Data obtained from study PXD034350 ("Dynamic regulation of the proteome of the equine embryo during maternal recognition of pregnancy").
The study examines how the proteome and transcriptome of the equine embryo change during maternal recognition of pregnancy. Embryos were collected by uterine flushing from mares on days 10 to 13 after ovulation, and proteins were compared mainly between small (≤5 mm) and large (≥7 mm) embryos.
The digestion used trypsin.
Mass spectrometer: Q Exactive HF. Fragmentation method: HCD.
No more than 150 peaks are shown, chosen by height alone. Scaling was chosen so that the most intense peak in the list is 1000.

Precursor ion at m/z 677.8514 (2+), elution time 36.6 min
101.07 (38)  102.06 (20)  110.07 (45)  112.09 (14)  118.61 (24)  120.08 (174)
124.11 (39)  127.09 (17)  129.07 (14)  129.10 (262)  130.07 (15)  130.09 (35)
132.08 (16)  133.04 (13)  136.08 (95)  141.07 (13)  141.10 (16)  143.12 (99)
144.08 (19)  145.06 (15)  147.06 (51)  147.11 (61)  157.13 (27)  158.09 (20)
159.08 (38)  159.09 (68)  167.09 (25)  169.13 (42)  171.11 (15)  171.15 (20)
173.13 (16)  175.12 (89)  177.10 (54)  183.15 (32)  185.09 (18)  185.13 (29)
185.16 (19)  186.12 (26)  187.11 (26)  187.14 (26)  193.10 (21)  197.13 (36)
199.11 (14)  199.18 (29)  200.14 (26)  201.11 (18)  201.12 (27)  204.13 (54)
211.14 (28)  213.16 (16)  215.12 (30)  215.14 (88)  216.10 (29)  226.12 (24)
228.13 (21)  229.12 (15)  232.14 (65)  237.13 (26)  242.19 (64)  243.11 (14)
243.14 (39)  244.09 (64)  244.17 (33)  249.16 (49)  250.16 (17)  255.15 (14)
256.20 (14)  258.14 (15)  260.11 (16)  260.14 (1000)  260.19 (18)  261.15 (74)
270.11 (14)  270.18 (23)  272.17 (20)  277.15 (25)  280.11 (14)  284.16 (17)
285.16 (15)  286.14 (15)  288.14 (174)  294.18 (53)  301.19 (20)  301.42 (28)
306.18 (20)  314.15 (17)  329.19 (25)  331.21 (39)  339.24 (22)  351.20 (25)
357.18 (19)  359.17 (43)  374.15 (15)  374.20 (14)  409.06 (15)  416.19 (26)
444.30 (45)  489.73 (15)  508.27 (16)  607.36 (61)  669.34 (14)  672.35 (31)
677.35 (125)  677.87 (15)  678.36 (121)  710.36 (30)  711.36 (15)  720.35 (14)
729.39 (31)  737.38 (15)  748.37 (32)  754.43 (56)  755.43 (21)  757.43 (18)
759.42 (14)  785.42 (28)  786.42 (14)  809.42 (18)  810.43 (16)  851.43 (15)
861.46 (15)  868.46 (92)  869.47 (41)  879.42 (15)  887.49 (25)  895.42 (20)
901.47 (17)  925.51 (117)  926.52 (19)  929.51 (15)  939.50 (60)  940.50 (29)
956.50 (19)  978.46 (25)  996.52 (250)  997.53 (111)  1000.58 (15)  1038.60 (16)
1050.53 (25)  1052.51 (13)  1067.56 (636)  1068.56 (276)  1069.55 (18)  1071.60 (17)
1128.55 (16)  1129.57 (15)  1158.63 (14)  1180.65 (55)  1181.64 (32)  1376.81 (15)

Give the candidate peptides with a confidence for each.
(carb)-MIAGANFYIVGR
Conf.: 0.85

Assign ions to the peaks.
internal AG-CO (101.07), imm. R-NH3 (112.09), imm. F (120.08), internal AG (129.07), imm. Y (136.08), a1 (147.06), internal IA-CO (157.13), y1-NH3 (158.09), y1 (175.12), internal IA (185.13), internal IV-CO (185.16), internal IV (213.16), y2 (232.14), internal GAN (243.11), internal YI-CO (249.16), internal YI-CO isotope (250.16), a2 (260.14), a2 isotope (261.15), internal IVG (270.18), internal YI (277.15), b2 (288.14), internal AGAN (314.15), y3 (331.21), b3 (359.17), b4 (416.19), y4 (444.30), y5 (607.36), y6 (754.43), y7-NH3 (851.43), y7 (868.46), y7 isotope (869.47), y8 (939.50), y9 (996.52), y9 isotope (997.53), y10-NH3 (1050.53), y10 (1067.56), y10 isotope (1068.56), y11 (1180.65)